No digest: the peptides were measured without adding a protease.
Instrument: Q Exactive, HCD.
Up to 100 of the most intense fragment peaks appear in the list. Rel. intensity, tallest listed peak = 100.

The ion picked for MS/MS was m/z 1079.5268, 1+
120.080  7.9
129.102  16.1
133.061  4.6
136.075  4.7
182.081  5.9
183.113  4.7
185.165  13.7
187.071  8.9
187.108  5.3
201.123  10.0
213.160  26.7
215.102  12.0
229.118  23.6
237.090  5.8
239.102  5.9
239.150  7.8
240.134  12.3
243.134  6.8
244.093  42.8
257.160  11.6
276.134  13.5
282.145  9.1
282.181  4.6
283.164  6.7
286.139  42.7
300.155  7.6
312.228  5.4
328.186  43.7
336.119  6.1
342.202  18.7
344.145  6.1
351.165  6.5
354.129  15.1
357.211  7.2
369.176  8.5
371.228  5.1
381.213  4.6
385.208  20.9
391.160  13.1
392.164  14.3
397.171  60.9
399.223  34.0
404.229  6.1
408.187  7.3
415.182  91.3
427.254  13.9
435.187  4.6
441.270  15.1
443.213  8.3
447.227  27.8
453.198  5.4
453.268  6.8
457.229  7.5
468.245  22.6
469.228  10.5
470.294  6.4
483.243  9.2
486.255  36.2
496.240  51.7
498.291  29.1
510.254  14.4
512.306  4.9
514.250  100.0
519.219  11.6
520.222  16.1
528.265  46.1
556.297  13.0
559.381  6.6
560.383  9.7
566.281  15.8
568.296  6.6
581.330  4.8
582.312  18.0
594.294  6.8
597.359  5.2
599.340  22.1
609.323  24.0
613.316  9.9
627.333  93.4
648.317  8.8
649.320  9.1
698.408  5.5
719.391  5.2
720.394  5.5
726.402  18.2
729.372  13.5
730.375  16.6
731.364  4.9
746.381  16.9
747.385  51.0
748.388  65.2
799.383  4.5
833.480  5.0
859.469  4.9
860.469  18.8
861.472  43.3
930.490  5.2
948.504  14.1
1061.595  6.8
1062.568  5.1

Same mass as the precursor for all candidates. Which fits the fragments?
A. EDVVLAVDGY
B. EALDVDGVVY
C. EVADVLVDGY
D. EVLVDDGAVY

The answer is EVADVLVDGY, option C. Count the b and y ions that match: 9 for A, 3 for B, 11 for C and 6 for D.

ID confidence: 99%
Peak labels:
ion	m/z
y1	182.08
y2	239.10
y3	354.13
y4	453.20
y5	566.28
b2	229.12
b3	300.16
b4	415.18
b5	514.25
b6	627.33
b7	726.40
y3-H2O	336.12
y4-H2O	435.19
b5-H2O	496.24
b6-H2O	609.32
a2	201.12
a5	486.26
a6	599.34
a7	698.41
internal VAD	286.14
internal VLV	312.23
internal DVL	328.19
internal VADV	385.21
internal ADVL	399.22
internal DVLV	427.25
imm Y	136.08